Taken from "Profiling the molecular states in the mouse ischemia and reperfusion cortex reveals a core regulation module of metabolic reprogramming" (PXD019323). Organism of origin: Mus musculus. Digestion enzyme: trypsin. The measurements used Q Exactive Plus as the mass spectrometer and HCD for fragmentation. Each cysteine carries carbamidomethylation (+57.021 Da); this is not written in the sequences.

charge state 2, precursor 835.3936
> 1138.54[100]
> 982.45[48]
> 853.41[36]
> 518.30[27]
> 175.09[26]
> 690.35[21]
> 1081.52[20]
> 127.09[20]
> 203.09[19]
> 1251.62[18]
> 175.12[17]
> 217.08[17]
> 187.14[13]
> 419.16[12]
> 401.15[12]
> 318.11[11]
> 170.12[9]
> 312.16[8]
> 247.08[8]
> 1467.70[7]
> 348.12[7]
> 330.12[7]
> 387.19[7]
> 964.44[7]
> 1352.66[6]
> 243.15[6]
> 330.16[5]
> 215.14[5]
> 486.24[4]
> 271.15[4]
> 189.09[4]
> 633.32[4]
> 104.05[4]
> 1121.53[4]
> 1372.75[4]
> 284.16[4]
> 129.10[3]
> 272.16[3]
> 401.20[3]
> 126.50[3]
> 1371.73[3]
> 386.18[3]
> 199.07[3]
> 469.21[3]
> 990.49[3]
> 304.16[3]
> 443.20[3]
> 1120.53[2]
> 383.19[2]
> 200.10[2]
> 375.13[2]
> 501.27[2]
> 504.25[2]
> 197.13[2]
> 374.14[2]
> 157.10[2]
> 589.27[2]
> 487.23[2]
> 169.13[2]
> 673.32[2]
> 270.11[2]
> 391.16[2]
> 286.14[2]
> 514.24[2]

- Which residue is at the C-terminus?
  That is arginine (R).

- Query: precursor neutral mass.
  (m/z − 1.00728) × 2 = 1668.773 Da.

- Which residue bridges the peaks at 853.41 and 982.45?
  Here the gap is 129.04, a match for glutamate (E) with its residue mass of 129.04.

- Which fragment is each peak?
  {"175.12": "y1", "304.16": "y2", "518.30": "y3", "633.32": "y4", "690.35": "y5", "853.41": "y6", "982.45": "y7", "1081.52": "y8", "1138.54": "y9", "1251.62": "y10", "1352.66": "y11", "1467.70": "y12", "203.09": "b2", "318.11": "b3", "419.16": "b4", "589.27": "b6", "501.27": "y3-NH3", "673.32": "y5-NH3", "964.44": "y7-H2O", "1120.53": "y9-H2O", "401.15": "b4-H2O", "514.24": "b5-H2O", "175.09": "a2", "391.16": "a4", "129.10": "internal GV-CO", "157.10": "internal GV", "187.14": "internal TL-CO", "189.09": "internal DT-CO", "197.13": "internal TL-H2O", "199.07": "internal DT-H2O", "215.14": "internal TL", "217.08": "internal DT", "247.08": "internal MD", "272.16": "internal TLG", "286.14": "internal GVE", "348.12": "internal MDT", "387.19": "internal GDK(hib)", "104.05": "imm(M)"}

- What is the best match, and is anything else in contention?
  AMDTLGVEYGDK(hib)ER
Chance of being right: 90%
Alternatives: -

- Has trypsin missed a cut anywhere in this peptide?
  There are none.

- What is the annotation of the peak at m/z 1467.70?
  For m/z 1467.70, the assignment is y12: the last 12 residues (DTLGVEYGDKER), charge 1+.